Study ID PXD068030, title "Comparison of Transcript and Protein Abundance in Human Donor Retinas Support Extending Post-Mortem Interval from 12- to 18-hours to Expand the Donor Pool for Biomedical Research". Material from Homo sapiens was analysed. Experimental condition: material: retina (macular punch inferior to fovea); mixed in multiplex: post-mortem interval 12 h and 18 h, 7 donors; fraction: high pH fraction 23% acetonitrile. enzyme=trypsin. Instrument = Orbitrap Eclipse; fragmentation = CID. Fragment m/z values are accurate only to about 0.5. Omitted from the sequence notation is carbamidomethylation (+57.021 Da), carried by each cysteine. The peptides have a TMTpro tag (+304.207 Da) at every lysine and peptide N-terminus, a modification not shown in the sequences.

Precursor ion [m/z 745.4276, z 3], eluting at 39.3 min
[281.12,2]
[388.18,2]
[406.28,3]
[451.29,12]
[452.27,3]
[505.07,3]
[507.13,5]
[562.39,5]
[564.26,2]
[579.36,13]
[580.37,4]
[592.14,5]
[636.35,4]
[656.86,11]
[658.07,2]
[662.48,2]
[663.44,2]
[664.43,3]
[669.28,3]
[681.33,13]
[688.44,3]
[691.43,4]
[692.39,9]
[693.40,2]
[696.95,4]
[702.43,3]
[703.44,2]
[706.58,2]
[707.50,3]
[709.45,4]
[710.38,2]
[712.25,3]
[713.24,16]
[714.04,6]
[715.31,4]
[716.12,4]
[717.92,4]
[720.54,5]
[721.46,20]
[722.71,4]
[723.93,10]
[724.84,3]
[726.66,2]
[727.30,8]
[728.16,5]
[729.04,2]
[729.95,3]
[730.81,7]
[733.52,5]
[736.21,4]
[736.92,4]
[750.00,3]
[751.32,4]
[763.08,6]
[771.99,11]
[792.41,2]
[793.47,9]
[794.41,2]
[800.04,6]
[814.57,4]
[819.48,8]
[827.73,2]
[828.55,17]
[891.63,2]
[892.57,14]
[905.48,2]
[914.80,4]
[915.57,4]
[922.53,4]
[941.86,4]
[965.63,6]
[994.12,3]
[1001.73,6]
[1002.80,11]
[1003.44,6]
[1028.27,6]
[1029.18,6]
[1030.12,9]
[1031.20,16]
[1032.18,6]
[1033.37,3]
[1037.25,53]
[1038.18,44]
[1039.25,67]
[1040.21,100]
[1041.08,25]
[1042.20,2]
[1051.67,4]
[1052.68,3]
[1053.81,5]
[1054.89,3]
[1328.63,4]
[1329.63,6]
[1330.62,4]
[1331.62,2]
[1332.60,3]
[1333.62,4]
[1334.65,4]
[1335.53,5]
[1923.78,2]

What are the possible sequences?
TTEDKEETIQK [firm]

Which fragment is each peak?
b1	406.28
y1	451.29
y1+i	452.27
b2	507.13
y2	579.36
y2+i	580.37
b3	636.35
b6²⁺	656.86
y3	692.39
y3+i	693.40
b7-NH3²⁺	713.24
b7²⁺	721.46
b4	751.32
b8²⁺	771.99
y4	793.47
y4+i	794.41
y8²⁺	800.04
b9²⁺	828.55
b10²⁺	892.57
y5	922.53
y6	1051.67

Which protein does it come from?
DNA-directed RNA polymerase III subunit RPC7-like (POLR3GL, Q9BT43), residues 140 to 150.

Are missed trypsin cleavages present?
Count: 1. Location: after K5.

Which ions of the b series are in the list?
b1, b2, b3, b4, b6, b7, b8, b9 and b10.

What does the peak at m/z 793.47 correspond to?
The signal at m/z 793.47 corresponds to y4, namely the last 4 residues (TIQK), charge 1+.